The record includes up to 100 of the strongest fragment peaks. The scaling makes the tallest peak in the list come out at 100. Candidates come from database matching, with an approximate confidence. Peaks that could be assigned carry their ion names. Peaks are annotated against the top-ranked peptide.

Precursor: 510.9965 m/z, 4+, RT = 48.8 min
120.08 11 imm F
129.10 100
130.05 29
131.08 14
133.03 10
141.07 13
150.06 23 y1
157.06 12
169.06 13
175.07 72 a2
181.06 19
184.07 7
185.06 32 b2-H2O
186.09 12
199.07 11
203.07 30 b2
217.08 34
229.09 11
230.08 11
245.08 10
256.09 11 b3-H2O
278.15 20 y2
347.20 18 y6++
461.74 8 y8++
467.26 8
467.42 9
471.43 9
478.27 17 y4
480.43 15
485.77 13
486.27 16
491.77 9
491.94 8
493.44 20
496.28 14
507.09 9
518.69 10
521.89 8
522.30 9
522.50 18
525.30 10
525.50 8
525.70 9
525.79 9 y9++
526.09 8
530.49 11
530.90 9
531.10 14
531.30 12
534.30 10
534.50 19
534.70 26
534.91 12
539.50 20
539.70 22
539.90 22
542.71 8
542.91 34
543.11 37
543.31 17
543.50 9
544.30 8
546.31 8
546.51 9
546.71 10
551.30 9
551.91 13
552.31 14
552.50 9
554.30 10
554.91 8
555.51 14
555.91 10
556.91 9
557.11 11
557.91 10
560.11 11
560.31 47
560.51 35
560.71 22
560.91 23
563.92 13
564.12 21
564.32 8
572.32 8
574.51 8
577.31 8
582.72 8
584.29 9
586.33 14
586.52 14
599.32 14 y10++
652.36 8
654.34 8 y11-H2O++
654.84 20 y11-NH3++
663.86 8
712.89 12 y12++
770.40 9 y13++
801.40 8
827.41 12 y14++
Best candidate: DSANNDVQFKNDSKSIKM
Est. probability: 99%
Close rivals: n/a
Modified residues: none; Molecular formula: C84H137N25O32S; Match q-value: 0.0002; From protein: Kinesin-like protein KIF20B isoform X1 (LOC113499871, A0A7E5W7P1); Taxon: Trichoplusia ni

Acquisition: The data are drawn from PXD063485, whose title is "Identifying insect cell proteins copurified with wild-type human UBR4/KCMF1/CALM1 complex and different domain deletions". The biological source of the sample is Trichoplusia ni. Experimental condition: strain: High Five cells; material: purified recombinant human UBR4/KCMF1/CALM1 complex with copurified insect proteins; extract: HisTrap affinity and size-exclusion purification. Peptides were generated by digestion with Asp-N. The mass spectrometer used was Orbitrap Exploris 480, with HCD as the fragmentation method.